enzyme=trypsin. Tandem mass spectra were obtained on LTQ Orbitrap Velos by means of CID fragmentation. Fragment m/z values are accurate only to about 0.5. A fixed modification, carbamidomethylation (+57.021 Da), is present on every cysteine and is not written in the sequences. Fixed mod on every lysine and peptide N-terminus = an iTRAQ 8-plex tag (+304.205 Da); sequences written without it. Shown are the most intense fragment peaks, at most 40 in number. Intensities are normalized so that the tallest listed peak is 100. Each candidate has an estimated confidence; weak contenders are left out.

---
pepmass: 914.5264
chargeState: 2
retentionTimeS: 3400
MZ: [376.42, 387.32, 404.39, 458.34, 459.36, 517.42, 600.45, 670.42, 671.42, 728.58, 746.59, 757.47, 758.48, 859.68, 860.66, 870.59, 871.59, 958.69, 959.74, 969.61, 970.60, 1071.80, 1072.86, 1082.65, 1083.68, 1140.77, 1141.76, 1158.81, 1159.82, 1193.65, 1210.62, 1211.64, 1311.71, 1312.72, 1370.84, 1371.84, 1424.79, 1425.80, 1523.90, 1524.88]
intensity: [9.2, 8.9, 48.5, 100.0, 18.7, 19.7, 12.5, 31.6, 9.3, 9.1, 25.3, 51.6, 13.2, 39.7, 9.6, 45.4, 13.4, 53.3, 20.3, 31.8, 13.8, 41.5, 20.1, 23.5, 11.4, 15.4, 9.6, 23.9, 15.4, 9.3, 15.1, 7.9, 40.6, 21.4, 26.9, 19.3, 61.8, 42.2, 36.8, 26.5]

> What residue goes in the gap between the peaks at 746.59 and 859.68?
Spacing 113.09 -> leucine or isoleucine (L/I), residue mass 113.08.

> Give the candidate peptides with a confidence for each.
VLTQLVLSPDAPDR
Probability correct: 99%

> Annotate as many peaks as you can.
* 376.42 = a1
* 387.32 = y3
* 404.39 = b1
* 458.34 = y4
* 459.36 = y4 isotope
* 517.42 = b2
* 600.45 = b3-H2O
* 670.42 = y6
* 671.42 = y6 isotope
* 728.58 = b4-H2O
* 746.59 = b4
* 757.47 = y7
* 758.48 = y7 isotope
* 859.68 = b5
* 860.66 = b5 isotope
* 870.59 = y8
* 871.59 = y8 isotope
* 958.69 = b6
* 959.74 = b6 isotope
* 969.61 = y9
* 970.60 = y9 isotope
* 1071.80 = b7
* 1072.86 = b7 isotope
* 1082.65 = y10
* 1083.68 = y10 isotope
* 1140.77 = b8-H2O
* 1158.81 = b8
* 1159.82 = b8 isotope
* 1193.65 = y11-NH3
* 1210.62 = y11
* 1211.64 = y11 isotope
* 1311.71 = y12
* 1312.72 = y12 isotope
* 1370.84 = b10
* 1371.84 = b10 isotope
* 1424.79 = y13
* 1425.80 = y13 isotope

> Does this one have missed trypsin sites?
The peptide contains none.

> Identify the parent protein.
RNA polymerase II subunit A C-terminal domain phosphatase (Ctdp1, A0A0G2K0J7, Rattus norvegicus), residues 727 to 740.

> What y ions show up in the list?
y3, y4, y6, y7, y8, y9, y10, y11, y12 and y13.

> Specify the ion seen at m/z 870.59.
The identity of the m/z 870.59 peak is y8: the last 8 residues (LSPDAPDR), charge 1+.